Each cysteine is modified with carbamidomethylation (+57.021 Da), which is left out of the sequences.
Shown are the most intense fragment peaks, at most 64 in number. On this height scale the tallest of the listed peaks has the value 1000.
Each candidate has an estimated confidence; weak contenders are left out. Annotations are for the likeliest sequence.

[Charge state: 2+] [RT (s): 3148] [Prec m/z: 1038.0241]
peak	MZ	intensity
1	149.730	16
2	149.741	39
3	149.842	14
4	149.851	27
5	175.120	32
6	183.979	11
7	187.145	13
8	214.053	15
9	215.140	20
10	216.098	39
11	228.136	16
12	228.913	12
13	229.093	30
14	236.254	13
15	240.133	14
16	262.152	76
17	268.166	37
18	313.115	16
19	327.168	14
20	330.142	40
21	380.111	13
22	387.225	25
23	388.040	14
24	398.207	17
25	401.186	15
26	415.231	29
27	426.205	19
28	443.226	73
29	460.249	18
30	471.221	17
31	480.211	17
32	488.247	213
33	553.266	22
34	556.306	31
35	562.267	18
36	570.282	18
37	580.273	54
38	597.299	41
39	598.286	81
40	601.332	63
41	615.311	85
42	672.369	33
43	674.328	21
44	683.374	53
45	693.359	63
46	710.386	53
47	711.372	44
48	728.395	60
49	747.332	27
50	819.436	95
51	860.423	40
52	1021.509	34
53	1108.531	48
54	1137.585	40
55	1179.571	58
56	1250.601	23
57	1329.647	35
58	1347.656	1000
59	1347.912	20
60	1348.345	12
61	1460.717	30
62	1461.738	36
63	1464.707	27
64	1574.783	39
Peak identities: y1+ +R (175.120) | y2+ +S (262.152) | y4+ +PE (488.247) | y5+ +L (601.332) | y6+ +A (672.369) | y7+ +F (819.436) | y10+ +SSD (1108.531) | y11+ +A (1179.571) | y12+ +A (1250.601) | y13+ +P (1347.656) | y13++ (674.328) | y15+ +NI (1574.783) | b4+ (387.225) | b6+ +NN (615.311) | b7+ +I (728.395) | y4-NH3+ (471.221) | y13-H2O+ (1329.647) | b3-H2O+ (268.166) | b6-H2O+ (597.299) | b6-NH3+ (598.286) | b7-H2O+ (710.386) | b7-NH3+ (711.372) | int TI-CO (187.145) | int TI (215.140) | int TN (216.098) | int NI (228.136) | int NN (229.093) | int PAA (240.133) | int PAAS (327.168) | int TNN (330.142) | int ITNN (443.226)
Best candidate: ATITNNIPAASSDFALPESR, 99%
Theoretical neutral mass: 2074.0331 Da
Precursor mass error: +0.3 ppm
Backbone bonds with an ion: 13 of 19
Measured neutral mass: 2074.034 Da
Order taken from the database: A1-T4, S11-D13, P17-E18

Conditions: Proteins were subjected to digestion with trypsin. Fragmented by HCD.